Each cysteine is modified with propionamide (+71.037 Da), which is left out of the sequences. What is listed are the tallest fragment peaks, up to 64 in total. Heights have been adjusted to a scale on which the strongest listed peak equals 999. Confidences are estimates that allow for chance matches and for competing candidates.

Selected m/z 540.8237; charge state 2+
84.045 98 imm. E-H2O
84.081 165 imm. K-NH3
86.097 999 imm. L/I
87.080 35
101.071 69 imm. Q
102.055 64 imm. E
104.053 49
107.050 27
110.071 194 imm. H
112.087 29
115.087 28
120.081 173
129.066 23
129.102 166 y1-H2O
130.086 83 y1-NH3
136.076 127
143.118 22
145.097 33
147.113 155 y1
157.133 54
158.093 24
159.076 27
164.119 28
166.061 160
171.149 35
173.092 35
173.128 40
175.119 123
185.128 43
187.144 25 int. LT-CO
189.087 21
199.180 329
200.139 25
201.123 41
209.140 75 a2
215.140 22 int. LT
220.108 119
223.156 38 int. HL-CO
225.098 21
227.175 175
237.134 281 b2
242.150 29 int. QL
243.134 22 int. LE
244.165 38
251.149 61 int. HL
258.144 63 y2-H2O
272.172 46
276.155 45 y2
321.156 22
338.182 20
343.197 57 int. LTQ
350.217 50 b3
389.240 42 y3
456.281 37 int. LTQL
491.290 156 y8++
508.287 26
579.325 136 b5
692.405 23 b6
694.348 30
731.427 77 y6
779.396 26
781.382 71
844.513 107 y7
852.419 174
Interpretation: VHLTQLLEK, 0.99
Modified residues: none; Formula: C49H85N13O14; Monoisotopic mass: 1079.6339 Da; Bond coverage: 7 of 8; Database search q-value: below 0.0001; Species: Homo sapiens; Observed mass: 1079.633 Da; Residues whose order the peaks leave open: T4-Q5
Probable second peptide in the scan: LLASDAGLYR [z=2] - 175.12 -> y1 | 227.18 -> b2 | 338.18 -> y2 | 508.29 -> y4 | 694.35 -> y6 | 781.38 -> y7 | 852.42 -> y8

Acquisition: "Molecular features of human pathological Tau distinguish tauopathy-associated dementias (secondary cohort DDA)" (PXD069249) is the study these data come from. Sample source (organism): Homo sapiens. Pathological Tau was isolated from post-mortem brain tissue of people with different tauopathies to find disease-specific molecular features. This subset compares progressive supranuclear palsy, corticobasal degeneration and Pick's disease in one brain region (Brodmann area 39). Conditions of this sample: material: brain tissue, Brodmann area 39; extract: sarkosyl-insoluble fraction; clinical group: corticobasal degeneration. Protein cleavage by trypsin. Fragmentation: HCD; instrument: Q Exactive HF.